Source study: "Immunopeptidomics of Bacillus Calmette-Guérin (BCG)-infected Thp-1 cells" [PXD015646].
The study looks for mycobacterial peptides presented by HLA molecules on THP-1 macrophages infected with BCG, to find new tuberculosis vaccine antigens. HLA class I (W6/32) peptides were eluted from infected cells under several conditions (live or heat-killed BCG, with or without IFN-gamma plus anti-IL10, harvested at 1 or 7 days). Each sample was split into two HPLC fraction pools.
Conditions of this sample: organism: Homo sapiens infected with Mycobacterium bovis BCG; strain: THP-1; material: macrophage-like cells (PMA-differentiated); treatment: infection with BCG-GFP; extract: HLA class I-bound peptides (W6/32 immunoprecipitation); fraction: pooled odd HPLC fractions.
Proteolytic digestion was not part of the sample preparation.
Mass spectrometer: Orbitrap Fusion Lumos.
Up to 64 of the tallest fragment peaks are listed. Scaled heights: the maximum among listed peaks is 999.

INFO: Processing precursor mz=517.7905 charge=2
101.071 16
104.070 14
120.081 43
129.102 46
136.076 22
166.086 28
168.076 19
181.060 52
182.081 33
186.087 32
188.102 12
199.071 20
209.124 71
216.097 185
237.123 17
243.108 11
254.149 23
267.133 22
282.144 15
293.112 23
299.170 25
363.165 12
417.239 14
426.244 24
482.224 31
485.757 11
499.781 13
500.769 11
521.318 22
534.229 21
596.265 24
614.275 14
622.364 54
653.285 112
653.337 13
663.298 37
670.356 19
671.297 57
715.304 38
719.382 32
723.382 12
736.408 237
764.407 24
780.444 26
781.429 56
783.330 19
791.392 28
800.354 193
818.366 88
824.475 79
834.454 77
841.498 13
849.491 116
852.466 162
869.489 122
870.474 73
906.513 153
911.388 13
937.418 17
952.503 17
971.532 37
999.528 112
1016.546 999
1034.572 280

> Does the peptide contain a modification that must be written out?
No, there is none to report.

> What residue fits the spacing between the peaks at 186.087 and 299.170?
The residue matching the gap of 113.083 is leucine or isoleucine (L/I), residue mass 113.084.

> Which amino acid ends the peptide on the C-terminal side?
Phenylalanine, written F.

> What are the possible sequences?
QGINTRKAF
Certainty: secure
Other candidates: -

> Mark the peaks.
166.086 is y1+ +F, 237.123 is y2+ +A, 521.318 is y4+ +RK, 622.364 is y5+ +T, 736.408 is y6+ +N, 849.491 is y7+ +I, 906.513 is y8+ +G, 186.087 is b2+ +QG, 299.170 is b3+ +I, 670.356 is b6+ +NTR, 869.489 is b8+ +KA, 719.382 is y6-NH3+, 168.076 is b2-H2O+, 282.144 is b3-NH3+, 653.337 is b6-NH3+, 780.444 is b7-H2O+, 781.429 is b7-NH3+, 852.466 is b8-NH3+, 426.244 is b8-H2O++, 101.071 is a1+, 841.498 is a8+, 1034.572 is precursor+, 120.081 is Imm-F

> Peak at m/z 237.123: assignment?
For m/z 237.123, the assignment is y2+: the last 2 residues (AF), charge 1+.

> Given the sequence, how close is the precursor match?
The calculated m/z comes out at 517.7907, for an error of -0.4 ppm.

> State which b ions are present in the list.
b2, b3, b6 and b8.

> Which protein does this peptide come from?
Actin-binding protein WASF2 (WASF2, Q9Y6W5, Homo sapiens), residues 92 to 100.